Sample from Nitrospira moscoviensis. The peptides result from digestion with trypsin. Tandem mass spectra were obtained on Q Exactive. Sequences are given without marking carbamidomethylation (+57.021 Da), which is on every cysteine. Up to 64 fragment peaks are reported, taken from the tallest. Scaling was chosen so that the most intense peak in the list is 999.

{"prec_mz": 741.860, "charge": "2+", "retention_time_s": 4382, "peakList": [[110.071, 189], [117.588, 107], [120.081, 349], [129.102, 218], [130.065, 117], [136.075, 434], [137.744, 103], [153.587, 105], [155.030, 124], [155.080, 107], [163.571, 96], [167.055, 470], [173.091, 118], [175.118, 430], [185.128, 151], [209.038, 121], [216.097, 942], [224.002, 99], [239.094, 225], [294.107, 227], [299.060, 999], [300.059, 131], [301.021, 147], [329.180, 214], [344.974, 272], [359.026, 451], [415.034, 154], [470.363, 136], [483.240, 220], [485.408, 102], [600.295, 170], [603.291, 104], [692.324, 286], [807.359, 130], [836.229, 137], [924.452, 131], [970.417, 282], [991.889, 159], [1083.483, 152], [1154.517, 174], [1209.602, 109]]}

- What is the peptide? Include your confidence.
  1. TNLALYDWTTER [near certain, 99%]

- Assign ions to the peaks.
  175.12 [y1 +R] | 807.36 [y6] | 970.42 [y7 +Y] | 216.10 [b2 +TN] | 329.18 [b3 +L] | 136.08 [Y immonium]

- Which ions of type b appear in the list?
  b2 and b3.

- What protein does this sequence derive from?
  Glucokinase (glk, A0A0K2G7X1), residues 12 to 23.

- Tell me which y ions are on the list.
  y1, y6 and y7.

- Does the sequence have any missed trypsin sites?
  No missed sites.